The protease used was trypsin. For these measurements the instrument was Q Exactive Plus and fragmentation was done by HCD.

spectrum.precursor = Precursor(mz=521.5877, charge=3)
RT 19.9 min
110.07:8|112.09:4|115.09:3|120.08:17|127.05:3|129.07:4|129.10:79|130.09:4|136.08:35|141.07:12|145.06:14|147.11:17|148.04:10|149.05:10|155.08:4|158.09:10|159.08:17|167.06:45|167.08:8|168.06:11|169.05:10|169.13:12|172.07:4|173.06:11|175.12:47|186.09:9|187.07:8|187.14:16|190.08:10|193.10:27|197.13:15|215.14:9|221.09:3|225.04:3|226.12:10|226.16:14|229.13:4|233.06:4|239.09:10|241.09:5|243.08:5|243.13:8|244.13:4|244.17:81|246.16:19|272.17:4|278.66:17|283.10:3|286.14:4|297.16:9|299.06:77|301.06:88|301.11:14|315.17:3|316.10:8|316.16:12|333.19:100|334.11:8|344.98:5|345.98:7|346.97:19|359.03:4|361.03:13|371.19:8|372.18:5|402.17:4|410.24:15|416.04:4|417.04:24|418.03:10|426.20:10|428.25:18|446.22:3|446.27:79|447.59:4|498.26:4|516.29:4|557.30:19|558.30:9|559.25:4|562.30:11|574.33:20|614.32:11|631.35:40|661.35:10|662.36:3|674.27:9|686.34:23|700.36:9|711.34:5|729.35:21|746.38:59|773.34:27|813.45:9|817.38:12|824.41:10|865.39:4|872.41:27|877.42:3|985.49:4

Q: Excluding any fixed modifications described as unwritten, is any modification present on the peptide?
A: Yes, report deamidation on N8.

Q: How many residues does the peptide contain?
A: Number of residues: 14.

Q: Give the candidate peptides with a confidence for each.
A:
#1 ADKLEEMN[Deamidated]GQISAR - 99%

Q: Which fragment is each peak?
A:
m/z 112.09: immonium R-NH3
m/z 158.09: y1-NH3
m/z 159.08: a2
m/z 175.12: y1
m/z 187.07: b2
m/z 229.13: y2-NH3
m/z 246.16: y2
m/z 278.66: y5-H2O++
m/z 297.16: b3-H2O
m/z 315.17: b3
m/z 316.16: y3-NH3
m/z 333.19: y3
m/z 372.18: internal LEE
m/z 410.24: b4-H2O
m/z 428.25: b4
m/z 446.27: y4
m/z 557.30: b5
m/z 559.25: b10++
m/z 574.33: y5
m/z 614.32: y6-NH3
m/z 631.35: y6
m/z 686.34: b6
m/z 729.35: y7-NH3
m/z 746.38: y7
m/z 817.38: b7
m/z 877.42: y8

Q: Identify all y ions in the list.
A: y1, y2, y3, y4, y5, y6, y7 and y8.

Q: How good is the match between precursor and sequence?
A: Calculation gives m/z 521.5875, hence an error of +0.4 ppm.